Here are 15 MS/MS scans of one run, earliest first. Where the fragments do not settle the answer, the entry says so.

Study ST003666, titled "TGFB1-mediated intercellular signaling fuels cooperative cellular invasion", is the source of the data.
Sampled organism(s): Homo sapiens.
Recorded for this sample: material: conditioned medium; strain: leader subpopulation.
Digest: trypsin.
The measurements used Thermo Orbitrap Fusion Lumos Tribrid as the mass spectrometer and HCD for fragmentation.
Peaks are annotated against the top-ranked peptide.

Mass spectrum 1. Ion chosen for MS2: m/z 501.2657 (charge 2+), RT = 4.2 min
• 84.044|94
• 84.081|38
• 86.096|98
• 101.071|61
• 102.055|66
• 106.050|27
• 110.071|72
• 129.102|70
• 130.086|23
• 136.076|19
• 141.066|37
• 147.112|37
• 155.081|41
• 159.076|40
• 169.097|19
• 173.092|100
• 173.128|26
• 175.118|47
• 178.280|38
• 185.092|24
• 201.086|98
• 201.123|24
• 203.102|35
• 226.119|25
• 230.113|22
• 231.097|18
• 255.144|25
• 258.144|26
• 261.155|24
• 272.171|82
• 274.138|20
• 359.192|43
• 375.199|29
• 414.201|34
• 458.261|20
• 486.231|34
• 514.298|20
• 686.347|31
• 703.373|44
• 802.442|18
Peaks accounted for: 175.12 is y(1) +R, 272.17 is y(2) +P, 514.30 is y(4) +LE, 359.19 is b(3) +TKE, 255.14 is y(2)-NH3, 84.04 is immonium E-H2O, 84.08 is immonium K-NH3, 86.10 is immonium L/I, 102.06 is immonium E
Candidates:
1) TKEELEPR - very likely, 95%
Theoretical neutral mass: 1000.5189 Da; Precursor mass error: -2.1 ppm; Protein match: Prolyl endopeptidase (PREP, P48147); Neutral mass: 1000.517 Da

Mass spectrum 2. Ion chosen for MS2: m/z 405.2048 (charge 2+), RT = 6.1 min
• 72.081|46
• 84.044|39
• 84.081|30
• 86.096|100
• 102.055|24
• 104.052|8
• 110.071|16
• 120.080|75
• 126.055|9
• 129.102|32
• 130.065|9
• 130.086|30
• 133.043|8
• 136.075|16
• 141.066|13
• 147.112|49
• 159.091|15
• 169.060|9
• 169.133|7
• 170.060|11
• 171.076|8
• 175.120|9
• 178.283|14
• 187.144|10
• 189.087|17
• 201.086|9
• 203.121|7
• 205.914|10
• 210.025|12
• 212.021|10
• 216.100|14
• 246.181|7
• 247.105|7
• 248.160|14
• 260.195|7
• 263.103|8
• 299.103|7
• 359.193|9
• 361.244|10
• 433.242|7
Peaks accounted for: none
Candidates: unidentified
Neutral mass: 808.395 Da

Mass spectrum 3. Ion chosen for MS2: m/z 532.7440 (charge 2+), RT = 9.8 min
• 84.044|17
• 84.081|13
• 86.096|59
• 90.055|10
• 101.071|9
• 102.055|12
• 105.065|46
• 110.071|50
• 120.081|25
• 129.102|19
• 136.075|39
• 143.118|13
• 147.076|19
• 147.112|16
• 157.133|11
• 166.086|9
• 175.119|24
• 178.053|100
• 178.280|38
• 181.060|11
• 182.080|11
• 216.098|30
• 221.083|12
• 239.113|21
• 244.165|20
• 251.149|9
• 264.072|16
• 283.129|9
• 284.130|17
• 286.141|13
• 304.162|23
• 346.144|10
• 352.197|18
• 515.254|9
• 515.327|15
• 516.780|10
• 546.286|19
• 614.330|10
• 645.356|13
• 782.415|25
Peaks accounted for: 90.06 is y(1) +A, 147.08 is y(2) +G, 239.11 is b(2) +TH, 352.20 is b(3) +L, 515.25 is b(4) +Y, 614.33 is b(5) +V, 216.10 is y(3)-H2O, 86.10 is immonium L/I, 110.07 is immonium H, 136.08 is immonium Y
Candidates:
1) THLYVC(cam)GSGA - near certain, 99%
Theoretical neutral mass: 1063.4757 Da; Precursor mass error: -2.1 ppm; Protein match: Semaphorin-3C (SEMA3C, Q99985); Neutral mass: 1063.473 Da

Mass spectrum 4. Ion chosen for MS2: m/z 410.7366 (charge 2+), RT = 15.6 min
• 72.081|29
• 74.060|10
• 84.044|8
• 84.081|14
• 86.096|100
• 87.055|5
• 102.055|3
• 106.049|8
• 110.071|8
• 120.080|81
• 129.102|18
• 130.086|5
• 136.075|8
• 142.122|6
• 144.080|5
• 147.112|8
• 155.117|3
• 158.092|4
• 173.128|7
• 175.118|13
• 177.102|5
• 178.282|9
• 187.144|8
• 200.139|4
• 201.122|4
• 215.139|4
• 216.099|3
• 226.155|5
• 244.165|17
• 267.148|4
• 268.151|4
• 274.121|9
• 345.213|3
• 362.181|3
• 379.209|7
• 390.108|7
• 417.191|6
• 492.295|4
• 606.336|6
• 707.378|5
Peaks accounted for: 175.12 is y(1) +R, 379.21 is y(3) +GF, 492.30 is y(4) +L, 606.34 is y(5) +N, 707.38 is y(6) +T, 215.14 is b(2) +IT, 158.09 is y(1)-NH3, 362.18 is y(3)-NH3, 187.14 is a(2), 216.10 is TN internal, 74.06 is immonium T, 86.10 is immonium L/I, 87.06 is immonium N, 120.08 is immonium F
Candidates:
1) ITNLGFR - very likely, 85%
2) other - long shot, 15%
Theoretical neutral mass: 819.4603 Da; Precursor mass error: -2.0 ppm; Protein match: Protein FAM3C (FAM3C, Q92520); Neutral mass: 819.459 Da

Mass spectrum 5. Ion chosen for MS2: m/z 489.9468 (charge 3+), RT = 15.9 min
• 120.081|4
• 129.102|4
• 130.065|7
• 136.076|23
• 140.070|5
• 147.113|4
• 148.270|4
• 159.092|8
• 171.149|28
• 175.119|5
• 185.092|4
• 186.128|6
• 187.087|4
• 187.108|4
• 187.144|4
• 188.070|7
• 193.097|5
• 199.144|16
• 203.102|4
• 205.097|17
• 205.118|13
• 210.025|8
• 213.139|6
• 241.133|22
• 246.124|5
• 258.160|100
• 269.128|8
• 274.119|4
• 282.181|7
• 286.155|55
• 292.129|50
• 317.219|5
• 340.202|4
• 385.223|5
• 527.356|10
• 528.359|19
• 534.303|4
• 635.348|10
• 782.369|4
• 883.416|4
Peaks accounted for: 175.12 is y(1) +R, 534.30 is y(9)(2+), 635.35 is y(11)(2+) +TT, 199.14 is b(2) +VV, 282.18 is b(3)-H2O, 171.15 is a(2)
Candidates:
1) VVTTLENVSPPRR - toss-up, 60%
2) other - toss-up, 40%
Neutral mass: 1466.819 Da

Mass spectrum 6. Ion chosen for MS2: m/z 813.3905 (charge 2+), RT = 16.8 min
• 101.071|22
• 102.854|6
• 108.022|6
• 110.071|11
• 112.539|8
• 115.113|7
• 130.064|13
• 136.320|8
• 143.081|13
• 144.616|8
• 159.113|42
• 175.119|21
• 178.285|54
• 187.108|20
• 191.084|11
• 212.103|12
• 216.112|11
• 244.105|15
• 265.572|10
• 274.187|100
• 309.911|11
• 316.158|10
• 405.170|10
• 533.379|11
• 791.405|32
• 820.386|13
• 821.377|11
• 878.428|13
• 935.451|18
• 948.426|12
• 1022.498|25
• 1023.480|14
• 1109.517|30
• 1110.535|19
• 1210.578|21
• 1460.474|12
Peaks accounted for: 175.12 is y(1) +R, 274.19 is y(2) +V, 791.41 is y(7), 878.43 is y(8) +S, 935.45 is y(9) +G, 1022.50 is y(10) +S, 1109.52 is y(11) +S, 1210.58 is y(12) +T, 187.11 is b(2) +SV, 159.11 is a(2), 101.07 is immonium Q
Candidates:
1) SVQTTSSGSGPFTDVR - near certain, 99%
Theoretical neutral mass: 1624.7693 Da; Precursor mass error: -1.7 ppm; Protein match: Fibronectin (FN1, P02751); Neutral mass: 1624.766 Da

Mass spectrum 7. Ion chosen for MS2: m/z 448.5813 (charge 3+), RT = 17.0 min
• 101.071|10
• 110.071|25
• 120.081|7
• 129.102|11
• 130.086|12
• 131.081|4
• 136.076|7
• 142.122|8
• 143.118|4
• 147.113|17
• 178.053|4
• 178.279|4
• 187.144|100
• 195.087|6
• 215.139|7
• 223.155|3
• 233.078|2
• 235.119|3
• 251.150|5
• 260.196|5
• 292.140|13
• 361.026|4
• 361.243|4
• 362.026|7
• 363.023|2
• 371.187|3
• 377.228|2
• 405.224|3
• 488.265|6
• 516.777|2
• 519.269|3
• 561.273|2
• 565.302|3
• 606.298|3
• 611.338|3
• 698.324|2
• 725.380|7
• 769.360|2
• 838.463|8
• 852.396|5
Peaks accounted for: 147.11 is y(1) +K, 260.20 is y(2) +I, 361.24 is y(3) +T, 611.34 is y(5) +SY, 725.38 is y(6) +N, 838.46 is y(7) +L, 488.27 is y(8)(2+) +H, 516.78 is y(9)(2+) +G, 565.30 is y(10)(2+) +P, 215.14 is b(2) +TI, 129.10 is y(1)-H2O, 130.09 is y(1)-NH3, 187.14 is a(2), 195.09 is GH internal, 223.16 is HL-CO internal, 251.15 is HL internal, 292.14 is PGH internal, 405.22 is IPGH internal, 519.27 is PGHLN internal, 606.30 is PGHLNS internal, 110.07 is immonium H, 136.08 is immonium Y
Candidates:
1) TIPGHLNSYTIK - near certain, 99%
Theoretical neutral mass: 1342.7245 Da; Precursor mass error: -1.8 ppm; Protein match: Fibronectin (FN1, P02751); Neutral mass: 1342.722 Da

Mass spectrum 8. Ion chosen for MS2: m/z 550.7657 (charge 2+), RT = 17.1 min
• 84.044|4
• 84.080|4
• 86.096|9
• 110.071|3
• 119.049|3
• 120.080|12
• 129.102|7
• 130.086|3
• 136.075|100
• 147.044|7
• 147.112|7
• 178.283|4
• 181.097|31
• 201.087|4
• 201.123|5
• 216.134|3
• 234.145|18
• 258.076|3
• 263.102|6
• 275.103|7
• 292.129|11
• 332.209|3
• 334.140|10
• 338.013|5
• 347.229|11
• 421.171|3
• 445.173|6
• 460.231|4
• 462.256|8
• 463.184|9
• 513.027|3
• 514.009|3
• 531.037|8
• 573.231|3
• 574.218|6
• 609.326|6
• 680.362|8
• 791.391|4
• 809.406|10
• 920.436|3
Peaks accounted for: 147.11 is y(1) +K, 234.15 is y(2) +S, 347.23 is y(3) +I, 462.26 is y(4) +D, 609.33 is y(5) +F, 680.36 is y(6) +A, 809.41 is y(7) +E, 292.13 is b(2) +YQ, 421.17 is b(3) +E, 129.10 is y(1)-H2O, 130.09 is y(1)-NH3, 216.13 is y(2)-H2O, 791.39 is y(7)-H2O, 920.44 is y(8)-NH3, 460.23 is y(8)-H2O(2+), 275.10 is b(2)-NH3, 201.09 is EA internal, 201.12 is IS internal, 263.10 is FD internal, 334.14 is AFD internal, 463.18 is EAFD internal, 84.04 is immonium E-H2O, 84.08 is immonium K-NH3, 86.10 is immonium L/I, 120.08 is immonium F, 136.08 is immonium Y
Candidates:
1) YQEAFDISK - near certain, 99%
Theoretical neutral mass: 1099.5186 Da; Precursor mass error: -1.6 ppm; Protein match: 14-3-3 protein theta (YWHAQ, P27348); Neutral mass: 1099.517 Da

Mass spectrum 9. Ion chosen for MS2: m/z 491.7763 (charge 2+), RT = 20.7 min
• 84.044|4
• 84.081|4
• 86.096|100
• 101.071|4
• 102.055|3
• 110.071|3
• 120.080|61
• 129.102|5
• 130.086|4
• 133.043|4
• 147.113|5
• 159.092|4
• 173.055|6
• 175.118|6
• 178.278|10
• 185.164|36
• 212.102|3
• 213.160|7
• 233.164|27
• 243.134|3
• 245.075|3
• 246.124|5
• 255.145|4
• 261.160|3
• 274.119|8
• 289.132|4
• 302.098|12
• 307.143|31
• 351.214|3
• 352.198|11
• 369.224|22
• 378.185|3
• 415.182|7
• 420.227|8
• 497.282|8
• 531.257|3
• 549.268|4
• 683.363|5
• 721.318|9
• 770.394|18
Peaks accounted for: 175.12 is y(1) +R, 369.22 is y(3) +PP, 497.28 is y(4) +Q, 683.36 is y(5) +W, 770.39 is y(6) +S, 213.16 is b(2) +LV, 255.15 is y(2)-NH3, 351.21 is y(3)-H2O, 352.20 is y(3)-NH3, 185.16 is a(2), 246.12 is SW-CO internal, 274.12 is SW internal, 84.04 is immonium Q-NH3, 86.10 is immonium L/I, 101.07 is immonium Q, 159.09 is immonium W
Candidates:
1) LVSWQPPR - near certain, 99%
Theoretical neutral mass: 981.5396 Da; Precursor mass error: -1.6 ppm; Protein match: Fibronectin (FN1, P02751); Neutral mass: 981.538 Da

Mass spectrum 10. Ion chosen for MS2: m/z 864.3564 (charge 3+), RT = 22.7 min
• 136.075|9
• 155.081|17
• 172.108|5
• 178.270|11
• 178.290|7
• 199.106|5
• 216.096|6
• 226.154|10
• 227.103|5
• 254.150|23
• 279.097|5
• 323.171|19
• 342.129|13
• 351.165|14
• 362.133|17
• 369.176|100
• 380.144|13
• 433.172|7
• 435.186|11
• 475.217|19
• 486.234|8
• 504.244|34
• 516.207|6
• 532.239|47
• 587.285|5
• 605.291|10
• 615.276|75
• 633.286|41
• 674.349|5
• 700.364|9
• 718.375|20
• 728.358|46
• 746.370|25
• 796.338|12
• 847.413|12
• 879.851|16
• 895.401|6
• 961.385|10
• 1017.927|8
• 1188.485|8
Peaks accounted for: 796.34 is y(8), 895.40 is y(9) +V, 879.85 is y(17)(2+), 961.39 is y(18)(2+) +Y, 1017.93 is y(19)(2+) +I, 1188.49 is y(22)(2+) +PED, 216.10 is b(2) +TN, 136.08 is immonium Y
Candidates:
1) TNPEDIYPSNPTDDDVSSGSSSER plus a sodium ion in place of a proton (+21.982 Da), site not determined - toss-up, 40%
2) other - toss-up, 60%
Neutral mass: 2590.047 Da

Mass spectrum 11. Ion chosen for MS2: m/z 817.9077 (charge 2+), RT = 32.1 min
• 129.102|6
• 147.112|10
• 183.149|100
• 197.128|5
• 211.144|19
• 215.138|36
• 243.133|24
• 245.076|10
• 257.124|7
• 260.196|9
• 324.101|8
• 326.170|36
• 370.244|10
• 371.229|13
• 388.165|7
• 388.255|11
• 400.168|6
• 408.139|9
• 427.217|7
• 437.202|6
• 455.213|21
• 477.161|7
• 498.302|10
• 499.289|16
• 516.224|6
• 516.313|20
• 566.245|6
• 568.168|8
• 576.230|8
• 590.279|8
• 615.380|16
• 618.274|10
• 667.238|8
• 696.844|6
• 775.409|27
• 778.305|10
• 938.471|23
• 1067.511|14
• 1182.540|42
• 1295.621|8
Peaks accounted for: 147.11 is y(1) +K, 260.20 is y(2) +L, 388.26 is y(3) +Q, 516.31 is y(4) +Q, 615.38 is y(5) +V, 775.41 is y(6) +C(cam), 938.47 is y(7) +Y, 1067.51 is y(8) +E, 1182.54 is y(9) +D, 1295.62 is y(10) +I, 696.84 is y(11)(2+) +P, 243.13 is b(2) +IE, 129.10 is y(1)-H2O, 370.24 is y(3)-H2O, 371.23 is y(3)-NH3, 498.30 is y(4)-H2O, 499.29 is y(4)-NH3, 215.14 is a(2), 183.15 is PI-CO internal, 211.14 is PI internal, 245.08 is DE internal, 257.12 is QQ internal, 324.10 is YC(cam) internal, 326.17 is PID internal, 388.17 is C(cam)VQ internal, 408.14 is DEY internal, 455.21 is EPID internal, 516.22 is C(cam)VQQ internal, 568.17 is DEYC(cam) internal, 618.27 is PIDEY internal, 778.31 is PIDEYC(cam) internal
Candidates:
1) IEPIDEYC(cam)VQQLK - near certain, 99%
Theoretical neutral mass: 1633.8022 Da; Precursor mass error: -0.8 ppm; Neutral mass: 1633.801 Da

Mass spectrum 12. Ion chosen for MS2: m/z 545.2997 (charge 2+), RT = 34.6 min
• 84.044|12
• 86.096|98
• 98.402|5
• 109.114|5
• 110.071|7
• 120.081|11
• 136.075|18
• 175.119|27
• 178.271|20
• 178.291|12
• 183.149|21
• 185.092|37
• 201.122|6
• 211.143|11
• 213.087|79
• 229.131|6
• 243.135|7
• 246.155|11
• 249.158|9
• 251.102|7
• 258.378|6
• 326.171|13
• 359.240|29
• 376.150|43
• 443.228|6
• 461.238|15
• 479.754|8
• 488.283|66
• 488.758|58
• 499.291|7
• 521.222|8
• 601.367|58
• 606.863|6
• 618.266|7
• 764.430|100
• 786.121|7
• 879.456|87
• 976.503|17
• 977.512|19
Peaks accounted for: 175.12 is y(1) +R, 246.16 is y(2) +A, 359.24 is y(3) +I, 488.28 is y(4) +E, 601.37 is y(5) +L, 764.43 is y(6) +Y, 879.46 is y(7) +D, 976.50 is y(8) +P, 488.76 is y(8)(2+), 211.14 is b(2) +LP, 326.17 is b(3) +D, 229.13 is y(2)-NH3, 479.75 is y(8)-H2O(2+), 183.15 is a(2), 185.09 is PD-CO internal, 213.09 is PD internal, 243.14 is LE internal, 376.15 is PDY internal, 521.22 is DYLE internal, 84.04 is immonium E-H2O, 86.10 is immonium L/I, 136.08 is immonium Y, 977.51 is y(8)+i
Candidates:
1) LPDYLEIAR - near certain, 99%
Theoretical neutral mass: 1088.5866 Da; Precursor mass error: -1.6 ppm; Protein match: Ubiquitin carboxyl-terminal hydrolase 5 (USP5, P45974); Neutral mass: 1088.585 Da

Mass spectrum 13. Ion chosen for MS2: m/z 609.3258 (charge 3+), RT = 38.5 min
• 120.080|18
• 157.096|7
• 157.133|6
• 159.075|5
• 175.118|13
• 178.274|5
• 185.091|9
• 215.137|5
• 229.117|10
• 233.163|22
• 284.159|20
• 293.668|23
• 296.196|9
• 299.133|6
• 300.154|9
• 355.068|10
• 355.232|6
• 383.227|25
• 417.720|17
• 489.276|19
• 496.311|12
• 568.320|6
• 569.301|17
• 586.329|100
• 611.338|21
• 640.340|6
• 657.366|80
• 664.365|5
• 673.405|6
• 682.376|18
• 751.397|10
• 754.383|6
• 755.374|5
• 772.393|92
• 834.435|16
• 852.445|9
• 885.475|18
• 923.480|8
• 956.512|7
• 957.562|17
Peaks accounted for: 175.12 is y(1) +R, 489.28 is y(4) +SNL, 586.33 is y(5) +P, 293.67 is y(5)(2+), 657.37 is y(6) +A, 772.39 is y(7) +D, 885.48 is y(8) +I, 956.51 is y(9) +A, 185.09 is b(2) +SP, 284.16 is b(3) +V, 383.23 is b(4) +V, 496.31 is b(5) +I, 611.34 is b(6) +D, 682.38 is b(7) +A, 568.32 is y(5)-H2O, 569.30 is y(5)-NH3, 640.34 is y(6)-NH3, 754.38 is y(7)-H2O, 664.37 is b(7)-H2O, 751.40 is b(8)-H2O, 852.45 is b(9)-H2O, 923.48 is b(10)-H2O, 157.10 is a(2), 355.23 is a(4), 159.08 is AS internal, 229.12 is ID internal, 296.20 is PVV internal, 299.13 is PSN internal, 300.15 is IDA internal
Candidates:
1) SPVVIDASTAIDAPSNLR - near certain, 99%
Theoretical neutral mass: 1824.9581 Da; Precursor mass error: -1.4 ppm; Protein match: Fibronectin (FN1, P02751); Neutral mass: 1824.956 Da

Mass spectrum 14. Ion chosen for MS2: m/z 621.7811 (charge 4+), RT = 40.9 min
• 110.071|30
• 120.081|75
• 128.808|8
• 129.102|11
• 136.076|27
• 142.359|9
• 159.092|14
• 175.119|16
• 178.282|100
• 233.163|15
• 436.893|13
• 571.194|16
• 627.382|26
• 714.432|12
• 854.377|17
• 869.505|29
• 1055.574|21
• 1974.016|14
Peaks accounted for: 175.12 is y(1) +R, 627.38 is y(5), 869.51 is y(7) +LE, 1055.57 is y(8) +W, 854.38 is y(13)-NH3(2+), 233.16 is a(2), 110.07 is immonium H, 120.08 is immonium F, 159.09 is immonium W
Candidates:
1) FLDSHC(cam)EC(cam)NEHWLEPLLER - toss-up, 60%
2) other - toss-up, 40%
Neutral mass: 2483.095 Da

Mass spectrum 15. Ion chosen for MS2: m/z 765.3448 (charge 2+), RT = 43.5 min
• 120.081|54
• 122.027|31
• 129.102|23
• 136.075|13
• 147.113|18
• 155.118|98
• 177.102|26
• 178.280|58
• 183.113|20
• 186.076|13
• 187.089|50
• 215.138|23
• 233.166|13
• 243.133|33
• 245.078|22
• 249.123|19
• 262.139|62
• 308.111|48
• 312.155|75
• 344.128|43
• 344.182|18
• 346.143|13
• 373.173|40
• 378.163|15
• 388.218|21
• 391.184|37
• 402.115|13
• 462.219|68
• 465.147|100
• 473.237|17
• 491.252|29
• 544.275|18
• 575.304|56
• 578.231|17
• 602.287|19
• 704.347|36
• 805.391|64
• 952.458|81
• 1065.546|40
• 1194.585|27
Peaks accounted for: 147.11 is y(1) +K, 262.14 is y(2) +D, 391.18 is y(3) +E, 462.22 is y(4) +A, 575.30 is y(5) +L, 704.35 is y(6) +E, 805.39 is y(7) +T, 952.46 is y(8) +F, 1065.55 is y(9) +L, 1194.59 is y(10) +E, 465.15 is b(3) +C(cys)LE, 578.23 is b(4) +L, 129.10 is y(1)-H2O, 373.17 is y(3)-H2O, 308.11 is a(2), 215.14 is LE-CO internal, 243.13 is LE internal, 245.08 is ED internal, 249.12 is FT internal, 344.18 is TEL internal, 378.16 is FTE internal, 491.25 is ELFT internal, 120.08 is immonium F
Candidates:
1) C(cys)LELFTELAEDK - very likely, 85%
2) other - long shot, 15%
Theoretical neutral mass: 1528.6789 Da; Precursor mass error: -2.5 ppm; Protein match: Heat shock protein HSP 90-alpha (HSP90AA1, P07900); Neutral mass: 1528.675 Da